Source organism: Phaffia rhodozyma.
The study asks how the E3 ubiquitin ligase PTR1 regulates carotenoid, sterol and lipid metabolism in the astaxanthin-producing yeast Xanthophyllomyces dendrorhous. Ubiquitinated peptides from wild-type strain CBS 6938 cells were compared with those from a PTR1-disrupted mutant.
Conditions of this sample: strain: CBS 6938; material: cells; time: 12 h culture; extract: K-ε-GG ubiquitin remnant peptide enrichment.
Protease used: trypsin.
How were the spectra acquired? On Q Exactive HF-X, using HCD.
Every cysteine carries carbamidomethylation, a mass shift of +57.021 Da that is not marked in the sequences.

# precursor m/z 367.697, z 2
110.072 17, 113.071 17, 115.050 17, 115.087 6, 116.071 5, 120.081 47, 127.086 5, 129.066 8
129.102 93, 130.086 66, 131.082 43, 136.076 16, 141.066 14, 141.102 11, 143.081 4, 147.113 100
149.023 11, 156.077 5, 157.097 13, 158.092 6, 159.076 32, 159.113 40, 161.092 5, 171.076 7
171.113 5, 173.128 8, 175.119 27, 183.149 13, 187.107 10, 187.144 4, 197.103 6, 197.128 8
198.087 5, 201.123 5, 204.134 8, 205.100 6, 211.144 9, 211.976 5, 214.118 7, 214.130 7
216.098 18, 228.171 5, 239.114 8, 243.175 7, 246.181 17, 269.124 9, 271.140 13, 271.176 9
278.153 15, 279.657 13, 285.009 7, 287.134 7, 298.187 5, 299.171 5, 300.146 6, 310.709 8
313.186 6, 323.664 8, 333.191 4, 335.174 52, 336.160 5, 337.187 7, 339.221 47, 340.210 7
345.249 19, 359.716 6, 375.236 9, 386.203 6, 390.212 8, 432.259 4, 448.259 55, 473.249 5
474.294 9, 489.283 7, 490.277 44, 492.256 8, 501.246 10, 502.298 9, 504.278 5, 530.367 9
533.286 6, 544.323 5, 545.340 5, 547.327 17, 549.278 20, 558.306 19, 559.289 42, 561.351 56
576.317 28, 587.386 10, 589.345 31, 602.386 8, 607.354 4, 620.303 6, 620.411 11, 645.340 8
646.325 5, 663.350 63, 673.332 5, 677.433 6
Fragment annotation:
147.113,y1
278.153,y2
335.174,y3
448.259,y4
576.317,y5
663.350,y6
159.076,b2
287.134,b3
129.102,y1-H2O
130.086,y1-NH3
559.289,y5-NH3
645.340,y6-H2O
646.325,y6-NH3
323.664,y6-NH3++
141.066,b2-H2O
269.124,b3-H2O
131.082,a2
299.171,internal-QLG
386.203,internal-SQLG
Leading candidate: ASQLGMK [confident]
Calculated mass: 733.3793 Da; Matched intensity: 41%; Cleavages seen: 6 of 6; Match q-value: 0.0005; Protein match: Dihydrolipoyl dehydrogenase (A0A0F7SML6); Location: 596-602; Residues the ladder does not order: none